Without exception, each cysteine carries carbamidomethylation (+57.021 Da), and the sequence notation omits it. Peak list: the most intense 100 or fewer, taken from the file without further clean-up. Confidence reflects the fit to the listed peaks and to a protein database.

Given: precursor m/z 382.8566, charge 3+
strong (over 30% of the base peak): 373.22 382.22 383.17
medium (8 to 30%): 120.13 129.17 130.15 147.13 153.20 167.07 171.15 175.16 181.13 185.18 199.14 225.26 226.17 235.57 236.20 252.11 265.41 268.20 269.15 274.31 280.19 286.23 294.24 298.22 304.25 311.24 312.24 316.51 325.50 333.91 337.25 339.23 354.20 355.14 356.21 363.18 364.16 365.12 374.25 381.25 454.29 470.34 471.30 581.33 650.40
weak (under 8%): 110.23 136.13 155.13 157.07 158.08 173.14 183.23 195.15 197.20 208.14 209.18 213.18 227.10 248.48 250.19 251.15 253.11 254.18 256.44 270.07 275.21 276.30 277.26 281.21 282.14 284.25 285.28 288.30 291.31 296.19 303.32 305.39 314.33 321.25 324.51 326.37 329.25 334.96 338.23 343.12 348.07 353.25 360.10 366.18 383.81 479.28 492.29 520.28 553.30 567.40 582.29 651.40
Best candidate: TPSLPT(+79.97)PPTR (confidence 55%); T(+79.97)PSLPTPPTR (confidence 25%); TPS(+79.97)LPTPPTR (confidence 15%)
Assignments for the first candidate: 175.16 y1, 276.30 y2, 373.22 y3, 470.34 y4, 199.14 b2, 286.23 b3, 268.20 b3-H2O, 374.25 y3 iso1, 471.30 y4 iso1

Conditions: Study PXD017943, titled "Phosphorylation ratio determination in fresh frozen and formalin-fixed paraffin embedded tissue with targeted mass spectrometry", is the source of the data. The sample was prepared from Homo sapiens. Recorded for this sample: material: fresh frozen brain tissue; clinical group: normal brain. For these measurements the instrument was Orbitrap Fusion Lumos. Low-resolution MS/MS; allow 0.5 m/z on fragment masses.